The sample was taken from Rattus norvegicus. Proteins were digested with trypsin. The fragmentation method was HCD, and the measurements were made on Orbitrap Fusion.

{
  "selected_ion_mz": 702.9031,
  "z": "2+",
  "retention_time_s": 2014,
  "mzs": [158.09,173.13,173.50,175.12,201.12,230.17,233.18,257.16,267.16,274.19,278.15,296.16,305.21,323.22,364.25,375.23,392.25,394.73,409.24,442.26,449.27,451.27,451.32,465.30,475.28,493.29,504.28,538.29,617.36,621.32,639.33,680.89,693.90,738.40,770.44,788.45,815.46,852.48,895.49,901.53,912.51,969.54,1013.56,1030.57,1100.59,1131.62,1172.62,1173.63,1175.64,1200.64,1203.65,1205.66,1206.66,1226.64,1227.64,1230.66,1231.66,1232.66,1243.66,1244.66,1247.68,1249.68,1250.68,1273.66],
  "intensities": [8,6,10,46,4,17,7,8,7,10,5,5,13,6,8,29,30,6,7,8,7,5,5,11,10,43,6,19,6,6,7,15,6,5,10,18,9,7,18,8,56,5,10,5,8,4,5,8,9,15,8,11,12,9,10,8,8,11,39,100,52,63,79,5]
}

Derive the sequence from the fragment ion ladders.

The precursor ion (m/z 702.9031, charge 2+) has a neutral mass of 1403.792 Da.

y series, read from the C-terminus, beginning at water plus a proton (19.018):
y1 175.12: +156.10 = R
y2 274.19: +99.07 = V
y3 375.23: +101.04 = T
y4 504.28: +129.05 = E
y5 617.36: +113.08 = L/I
y7 815.46: +198.10 = a gap that may be P + T (this step gives no order)
y8 912.51: +97.05 = P
y9 1013.56: +101.05 = T
Final y -> MH+: 391.24 = S with the terminal +304.21

b-ion series, N-terminus onward, starting at 1.007 (a proton):
b1 392.25: +391.24 = S with the terminal +304.21
b2 493.29: +101.04 = T
b(n) 788.45: +295.16 = a gap (residues unknown)
b(n) 901.53: +113.08 = L/I
b(n) 1030.57: +129.04 = E
b(n) 1131.62: +101.05 = T
Delta mass, final b ion to full peptide (MH+ minus water): 255.17 = a gap that may be R + V (this step gives no order)

Partial sequence: (+304.21)-STP[198.10]LETVR. L stands for leucine or isoleucine, which have the same mass.

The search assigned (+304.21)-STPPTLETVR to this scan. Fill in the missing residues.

198.10 Da is PT, whose residues add up to 198.100.
The peptide's calculated mass is 1403.794 Da.

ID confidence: secure
Interpreted peaks: y1 175.12, y2 274.19, y3 375.23, y4 504.28, y5 617.36, y7 815.46, y8 912.51, y9 1013.56, b1 392.25, b2 493.29, b5 788.45, b6 901.53, b7 1030.57, b8 1131.62, y1-NH3 158.09, y2-NH3 257.16, y8-NH3 895.49, b2-H2O 475.28, b5-H2O 770.44, a1 364.25, a2 465.30, precursor-H2O++ 693.90, int. TPP-H2O 278.15, int. TPP 296.16, int. PPTL 409.24, int. PPTLE 538.29, int. PPTLET 639.33, tag ion 305.21